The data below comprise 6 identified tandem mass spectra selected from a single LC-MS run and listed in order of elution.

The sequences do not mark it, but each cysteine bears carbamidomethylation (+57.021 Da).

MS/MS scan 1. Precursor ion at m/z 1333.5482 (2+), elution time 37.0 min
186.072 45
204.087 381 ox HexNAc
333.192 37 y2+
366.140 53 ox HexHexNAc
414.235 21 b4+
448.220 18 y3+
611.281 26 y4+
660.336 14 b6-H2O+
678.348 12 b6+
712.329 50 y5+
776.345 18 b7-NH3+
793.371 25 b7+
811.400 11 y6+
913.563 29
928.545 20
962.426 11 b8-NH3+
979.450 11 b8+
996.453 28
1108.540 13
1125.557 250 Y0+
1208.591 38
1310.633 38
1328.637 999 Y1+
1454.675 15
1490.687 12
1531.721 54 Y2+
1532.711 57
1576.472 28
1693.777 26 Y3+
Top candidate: LSN[Glycan:HexNAc2Hex7]VTYDWK - very likely, 90%
Explained intensity: 86%
Bonds covered: 6 of 8

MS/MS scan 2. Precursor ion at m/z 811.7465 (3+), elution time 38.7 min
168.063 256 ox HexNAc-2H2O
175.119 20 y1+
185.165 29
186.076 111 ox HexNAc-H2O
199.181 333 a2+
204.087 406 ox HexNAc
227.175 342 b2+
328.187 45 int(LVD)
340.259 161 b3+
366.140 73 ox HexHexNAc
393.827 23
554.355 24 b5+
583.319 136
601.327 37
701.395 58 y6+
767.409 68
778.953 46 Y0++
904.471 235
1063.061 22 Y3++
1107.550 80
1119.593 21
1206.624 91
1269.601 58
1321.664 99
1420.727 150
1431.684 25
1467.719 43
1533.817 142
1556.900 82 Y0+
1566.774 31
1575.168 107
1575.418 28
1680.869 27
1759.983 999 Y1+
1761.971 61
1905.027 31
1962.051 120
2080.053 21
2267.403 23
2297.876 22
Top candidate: IILVDSSKPNLTTR carrying about 876 Da of N-glycan of unsettled composition - very likely, 90%

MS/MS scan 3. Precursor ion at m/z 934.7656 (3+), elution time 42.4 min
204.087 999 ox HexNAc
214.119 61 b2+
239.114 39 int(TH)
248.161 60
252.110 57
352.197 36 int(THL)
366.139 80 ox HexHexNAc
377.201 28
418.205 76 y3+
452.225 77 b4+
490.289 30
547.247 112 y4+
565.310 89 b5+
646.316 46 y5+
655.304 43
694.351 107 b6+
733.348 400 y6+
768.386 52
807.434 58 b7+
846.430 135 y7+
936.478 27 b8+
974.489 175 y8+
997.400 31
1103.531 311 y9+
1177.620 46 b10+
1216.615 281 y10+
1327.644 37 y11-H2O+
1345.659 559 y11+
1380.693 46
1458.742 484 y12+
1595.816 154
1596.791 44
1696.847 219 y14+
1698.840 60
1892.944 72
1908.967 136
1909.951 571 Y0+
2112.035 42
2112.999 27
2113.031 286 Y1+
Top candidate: N[Glycan:HexNAc2Hex3]VTHLEIEQISVENER - very likely, 90%
Explained intensity: 86%
Bonds covered: 11 of 15
From protein: Purple acid phosphatase (A0A3Q0KN95)

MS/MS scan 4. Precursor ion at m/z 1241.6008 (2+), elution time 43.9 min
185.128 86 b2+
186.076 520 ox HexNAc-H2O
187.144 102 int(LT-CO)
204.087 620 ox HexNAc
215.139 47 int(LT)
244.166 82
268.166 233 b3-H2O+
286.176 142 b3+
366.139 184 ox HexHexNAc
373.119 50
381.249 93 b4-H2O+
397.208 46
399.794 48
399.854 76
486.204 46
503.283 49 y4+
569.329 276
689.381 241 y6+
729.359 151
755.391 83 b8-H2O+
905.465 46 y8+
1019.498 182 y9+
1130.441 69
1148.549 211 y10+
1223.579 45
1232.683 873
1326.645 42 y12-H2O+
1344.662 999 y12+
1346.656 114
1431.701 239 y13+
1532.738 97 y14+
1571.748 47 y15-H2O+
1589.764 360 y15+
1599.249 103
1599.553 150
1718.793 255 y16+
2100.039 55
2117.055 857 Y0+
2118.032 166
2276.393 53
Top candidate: ALTIEGTSPVENTDSVQEVK with O-linked sugar of composition HexNAc1Hex1 (+365.132 Da); the site is not settled - very likely, 90%

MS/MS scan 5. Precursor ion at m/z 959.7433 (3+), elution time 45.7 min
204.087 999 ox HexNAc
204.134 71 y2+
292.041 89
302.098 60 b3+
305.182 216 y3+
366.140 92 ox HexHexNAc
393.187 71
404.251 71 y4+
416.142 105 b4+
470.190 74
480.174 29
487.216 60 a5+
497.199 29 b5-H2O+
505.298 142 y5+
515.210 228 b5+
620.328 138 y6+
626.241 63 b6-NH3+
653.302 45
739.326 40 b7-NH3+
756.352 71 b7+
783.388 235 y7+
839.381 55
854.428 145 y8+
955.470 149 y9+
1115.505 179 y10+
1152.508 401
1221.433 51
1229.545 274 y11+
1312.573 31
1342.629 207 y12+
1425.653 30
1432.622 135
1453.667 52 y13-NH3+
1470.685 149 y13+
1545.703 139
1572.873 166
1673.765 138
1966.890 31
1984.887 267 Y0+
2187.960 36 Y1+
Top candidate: DGENVQLN[Glycan:HexNAc2Hex3]CTAYDTVTGK - very likely, 90%
Explained intensity: 73%
Bonds covered: 14 of 17

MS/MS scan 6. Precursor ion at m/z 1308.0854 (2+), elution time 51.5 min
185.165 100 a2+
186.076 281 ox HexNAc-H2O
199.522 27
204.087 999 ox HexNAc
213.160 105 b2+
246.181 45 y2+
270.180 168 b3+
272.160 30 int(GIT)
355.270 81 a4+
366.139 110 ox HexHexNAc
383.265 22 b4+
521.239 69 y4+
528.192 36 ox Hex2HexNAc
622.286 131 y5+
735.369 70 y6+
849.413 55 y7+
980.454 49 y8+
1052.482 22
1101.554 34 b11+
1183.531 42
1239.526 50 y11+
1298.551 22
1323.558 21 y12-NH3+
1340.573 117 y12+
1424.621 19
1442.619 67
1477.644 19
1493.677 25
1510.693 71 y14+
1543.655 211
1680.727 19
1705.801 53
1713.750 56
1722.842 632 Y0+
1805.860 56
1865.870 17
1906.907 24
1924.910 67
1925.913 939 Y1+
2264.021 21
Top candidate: LVGITGSDMN[Glycan:HexNAc2Hex3]LTCDVK - very likely, 90%
Explained intensity: 85%
Bonds covered: 10 of 15

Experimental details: The sample under study is from Schistosoma mansoni. Experimental condition: material: esophageal fragment; time: adult, 45 days after mouse infection. The proteins underwent trypsin digestion.